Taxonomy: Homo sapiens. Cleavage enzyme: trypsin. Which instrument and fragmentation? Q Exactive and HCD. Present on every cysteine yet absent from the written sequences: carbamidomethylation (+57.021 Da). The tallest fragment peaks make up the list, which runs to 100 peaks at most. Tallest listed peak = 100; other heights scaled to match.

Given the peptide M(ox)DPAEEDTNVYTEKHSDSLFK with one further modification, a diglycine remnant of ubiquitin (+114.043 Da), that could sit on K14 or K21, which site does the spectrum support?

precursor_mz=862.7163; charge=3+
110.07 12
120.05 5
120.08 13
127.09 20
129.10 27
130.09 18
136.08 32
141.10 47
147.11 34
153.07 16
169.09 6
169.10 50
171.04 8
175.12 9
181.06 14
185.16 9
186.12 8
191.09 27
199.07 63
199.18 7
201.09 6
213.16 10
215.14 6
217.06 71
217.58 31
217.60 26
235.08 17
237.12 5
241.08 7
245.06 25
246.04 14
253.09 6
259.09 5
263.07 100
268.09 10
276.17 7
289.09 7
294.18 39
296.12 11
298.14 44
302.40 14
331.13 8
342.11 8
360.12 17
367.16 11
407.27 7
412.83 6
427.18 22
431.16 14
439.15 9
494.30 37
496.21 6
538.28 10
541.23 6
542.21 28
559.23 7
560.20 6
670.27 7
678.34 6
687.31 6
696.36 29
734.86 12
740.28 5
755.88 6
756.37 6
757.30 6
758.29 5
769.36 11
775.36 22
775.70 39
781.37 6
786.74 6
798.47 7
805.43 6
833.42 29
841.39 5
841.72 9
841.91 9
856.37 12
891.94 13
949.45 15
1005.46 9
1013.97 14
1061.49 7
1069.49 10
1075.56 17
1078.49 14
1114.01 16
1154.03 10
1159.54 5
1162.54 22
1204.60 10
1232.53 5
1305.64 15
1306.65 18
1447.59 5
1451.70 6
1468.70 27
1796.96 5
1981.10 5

M(ox)DPAEEDTNVYTEK(gg)HSDSLFK, with K14 as the site. Modification at K14 explains y1 at 147.11, y2 at 294.18 and y4 at 494.30; modification at K21 does not.

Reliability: secure, 99%
Peak annotations:
imm H	110.07
a1	120.05
imm F	120.08
y1-H2O	129.10
y1-NH3	130.09
imm Y	136.08
int PA-CO	141.10
y1	147.11
int PA	169.10
b2-CH4SO	199.07
int AE	201.09
a2	235.08
int EE-H2O	241.08
b2-H2O	245.06
int EE	259.09
b2	263.07
y2-H2O	276.17
y2	294.18
b3-CH4SO	296.12
int PAE	298.14
int DTN	331.13
b3-H2O	342.11
b3	360.12
b4-CH4SO	367.16
y3	407.27
int PAEE	427.18
b4	431.16
y4	494.30
b5-CH4SO	496.21
y8^2+	538.28
int PAEED	542.21
b5	560.20
y6	696.36
y11^2+	734.86
b7-CH4SO	740.28
y19^3+	775.36
y19^3+ isotope	775.70
y7	833.42
y14^2+	891.94
y15^2+	949.45
y16-NH3^2+	1005.46
y16^2+	1013.97
y17-H2O^2+	1069.49
y8	1075.56
y17^2+	1078.49
y18^2+	1114.01
y19-NH3^2+	1154.03
y19^2+	1162.54
y9	1204.60
y10	1305.64
y10 isotope	1306.65
b13-CH4SO	1447.59
y11	1468.70